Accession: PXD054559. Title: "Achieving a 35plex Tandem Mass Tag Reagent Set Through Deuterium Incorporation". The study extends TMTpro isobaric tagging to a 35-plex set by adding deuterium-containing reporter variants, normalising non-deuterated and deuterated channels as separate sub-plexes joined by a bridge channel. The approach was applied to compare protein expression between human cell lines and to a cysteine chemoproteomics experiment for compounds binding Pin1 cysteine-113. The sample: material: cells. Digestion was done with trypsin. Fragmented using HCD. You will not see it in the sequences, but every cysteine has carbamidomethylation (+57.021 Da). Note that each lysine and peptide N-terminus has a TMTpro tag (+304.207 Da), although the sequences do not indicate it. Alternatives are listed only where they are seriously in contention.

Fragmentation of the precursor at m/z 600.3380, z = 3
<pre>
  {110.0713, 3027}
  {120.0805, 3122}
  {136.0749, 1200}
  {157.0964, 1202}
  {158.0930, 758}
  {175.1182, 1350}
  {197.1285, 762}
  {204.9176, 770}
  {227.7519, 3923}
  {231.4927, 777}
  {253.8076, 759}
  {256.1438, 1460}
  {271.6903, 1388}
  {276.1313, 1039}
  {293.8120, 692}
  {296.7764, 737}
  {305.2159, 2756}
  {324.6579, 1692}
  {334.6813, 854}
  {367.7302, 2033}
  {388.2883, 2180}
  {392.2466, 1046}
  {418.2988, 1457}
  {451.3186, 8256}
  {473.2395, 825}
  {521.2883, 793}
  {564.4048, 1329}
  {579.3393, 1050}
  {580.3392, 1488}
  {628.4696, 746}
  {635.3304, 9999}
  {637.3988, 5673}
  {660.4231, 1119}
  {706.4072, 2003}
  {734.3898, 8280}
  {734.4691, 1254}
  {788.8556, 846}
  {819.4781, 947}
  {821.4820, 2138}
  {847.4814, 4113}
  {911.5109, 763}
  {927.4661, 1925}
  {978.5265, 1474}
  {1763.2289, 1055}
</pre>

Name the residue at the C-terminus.
Lysine, i.e. K.

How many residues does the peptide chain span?
Residue count: 10.

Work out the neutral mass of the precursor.
1797.992 Da, found by subtracting 1.00728 from the m/z and multiplying the difference by 3.

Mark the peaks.
* 451.3186 = y1 +K
* 637.3988 = y2 +W
* 367.7302 = y3^2 +P
* 821.4820 = y4 +S
* 392.2466 = b1 +S
* 521.2883 = b2 +E
* 635.3304 = b3 +N
* 847.4814 = b5 +VL
* 978.5265 = b6 +M
* 305.2159 = tag ion

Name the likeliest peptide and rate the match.
SENVLMSPWK [0.99]

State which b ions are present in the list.
b1, b2, b3, b5 and b6.